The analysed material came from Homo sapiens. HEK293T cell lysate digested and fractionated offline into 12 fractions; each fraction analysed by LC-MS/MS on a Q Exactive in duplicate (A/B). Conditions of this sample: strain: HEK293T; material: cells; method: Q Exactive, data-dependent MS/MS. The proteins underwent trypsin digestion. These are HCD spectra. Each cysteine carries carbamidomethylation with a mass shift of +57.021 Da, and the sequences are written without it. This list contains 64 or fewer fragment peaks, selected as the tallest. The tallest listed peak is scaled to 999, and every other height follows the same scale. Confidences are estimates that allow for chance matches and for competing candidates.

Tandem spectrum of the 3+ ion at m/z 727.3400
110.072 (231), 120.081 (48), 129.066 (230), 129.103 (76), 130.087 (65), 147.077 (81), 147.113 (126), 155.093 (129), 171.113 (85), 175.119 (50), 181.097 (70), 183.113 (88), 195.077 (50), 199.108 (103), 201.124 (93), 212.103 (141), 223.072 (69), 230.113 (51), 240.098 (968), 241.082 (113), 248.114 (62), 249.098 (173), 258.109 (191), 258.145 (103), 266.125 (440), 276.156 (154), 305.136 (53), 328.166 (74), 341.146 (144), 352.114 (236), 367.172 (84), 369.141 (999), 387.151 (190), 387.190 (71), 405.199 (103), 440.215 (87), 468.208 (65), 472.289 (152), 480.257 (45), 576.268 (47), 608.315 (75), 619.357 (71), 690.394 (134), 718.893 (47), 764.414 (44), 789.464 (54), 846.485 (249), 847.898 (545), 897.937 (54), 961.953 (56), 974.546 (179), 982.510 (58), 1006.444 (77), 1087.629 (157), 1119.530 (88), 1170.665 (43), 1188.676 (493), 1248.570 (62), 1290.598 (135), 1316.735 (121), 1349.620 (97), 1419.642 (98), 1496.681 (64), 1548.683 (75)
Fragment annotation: 147.11 is y1 +K; 276.16 is y2 +E; 405.20 is y3 +E; 1006.44 is y8; 1119.53 is y9 +L; 1248.57 is y10 +E; 1349.62 is y11 +T; 1496.68 is y12 +F; 847.90 is y14++ +PT; 961.95 is y16++ +EV; 258.11 is b2 +EQ; 387.15 is b3 +E; 129.10 is y1-H2O; 130.09 is y1-NH3; 258.15 is y2-H2O; 387.19 is y3-H2O; 240.10 is b2-H2O; 241.08 is b2-NH3; 369.14 is b3-H2O; 468.21 is b4-H2O; 230.11 is a2; 171.11 is internal PT-CO; 181.10 is internal PT-H2O; 183.11 is internal LS-H2O; 199.11 is internal PT; 201.12 is internal LS; 576.27 is internal PTFTE; 120.08 is F immonium
Call: EQEVPTFTELSRENDEEK [very strong, 99%]
Chemical formula: C91H142N24O38
Mass error: +3.0 ppm
Share of listed intensity explained: 51%
Taxon: Homo sapiens
Measured neutral mass: 2178.998 Da